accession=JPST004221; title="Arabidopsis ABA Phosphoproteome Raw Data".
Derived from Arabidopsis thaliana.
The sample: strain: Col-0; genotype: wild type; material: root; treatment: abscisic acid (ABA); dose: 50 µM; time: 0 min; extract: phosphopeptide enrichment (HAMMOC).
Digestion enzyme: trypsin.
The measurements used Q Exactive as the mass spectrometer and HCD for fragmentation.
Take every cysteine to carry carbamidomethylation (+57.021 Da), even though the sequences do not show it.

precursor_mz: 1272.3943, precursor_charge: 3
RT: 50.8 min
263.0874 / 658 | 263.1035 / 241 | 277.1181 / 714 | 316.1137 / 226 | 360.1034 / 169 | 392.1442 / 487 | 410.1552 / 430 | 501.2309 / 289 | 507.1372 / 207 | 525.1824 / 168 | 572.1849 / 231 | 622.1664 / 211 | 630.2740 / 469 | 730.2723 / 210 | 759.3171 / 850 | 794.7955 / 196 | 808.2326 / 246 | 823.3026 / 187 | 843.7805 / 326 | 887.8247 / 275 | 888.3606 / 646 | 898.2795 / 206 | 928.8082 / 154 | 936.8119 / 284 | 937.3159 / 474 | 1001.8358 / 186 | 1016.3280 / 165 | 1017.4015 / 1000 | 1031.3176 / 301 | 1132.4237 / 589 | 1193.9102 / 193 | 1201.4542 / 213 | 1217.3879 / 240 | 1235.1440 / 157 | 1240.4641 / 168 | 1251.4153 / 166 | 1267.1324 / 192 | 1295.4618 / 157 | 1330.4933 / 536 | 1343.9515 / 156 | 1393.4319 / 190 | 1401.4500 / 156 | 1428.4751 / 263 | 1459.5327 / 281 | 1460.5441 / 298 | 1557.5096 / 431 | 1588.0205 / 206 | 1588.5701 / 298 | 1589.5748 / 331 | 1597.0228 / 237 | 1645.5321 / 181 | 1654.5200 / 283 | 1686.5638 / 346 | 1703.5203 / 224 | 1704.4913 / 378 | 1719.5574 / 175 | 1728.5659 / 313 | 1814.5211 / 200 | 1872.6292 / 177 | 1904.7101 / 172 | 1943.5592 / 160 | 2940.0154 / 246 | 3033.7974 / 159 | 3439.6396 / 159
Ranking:
1) KQDEEEEEDS[Phospho]EEEGEEGS[Phospho]EEDGEDM[Oxidation]DEDFED (99%)
Modifications: phosphorylation on S10, phosphorylation on S18 and oxidation on M25
Elemental formula: C140H201N33O86P2S
Calculated mass: 3814.1565 Da
Intensity explained: 77%
Bond coverage: 16 of 30
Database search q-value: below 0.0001
Measured neutral mass: 3814.161 Da
Fragment assignments:
263.0874 y2
263.1035 internal DF
277.1181 internal FE
316.1137 internal EEG
360.1034 internal DED
392.1442 y3-18
410.1552 y3
501.2309 b4
507.1372 internal EDM[Oxidation]D
525.1824 y4
630.2740 b5
730.2723 b12-98(2+)
759.3171 b6
794.7955 b13-98(2+)
823.3026 b14-98(2+)
843.7805 b13(2+)
887.8247 b15-98(2+)
888.3606 b7
898.2795 y7-18
936.8119 b15(2+)
937.3159 b15(2+) iso1
1017.4015 b8
1031.3176 y8
1132.4237 b9
1201.4542 b10-98
1217.3879 y10
1330.4933 b11-98
1343.9515 b23-98(2+)
1401.4500 b24-98(2+)
1428.4751 b11
1459.5327 b12-98
1460.5441 b12-98 iso1
1557.5096 b12
1588.5701 b13-98
1589.5748 b13-98 iso1
1597.0228 b27-98(2+)
1654.5200 b28-98(2+)
1686.5638 b13
1703.5203 b28(2+)
1814.5211 y15
1872.6292 b15
1943.5592 y16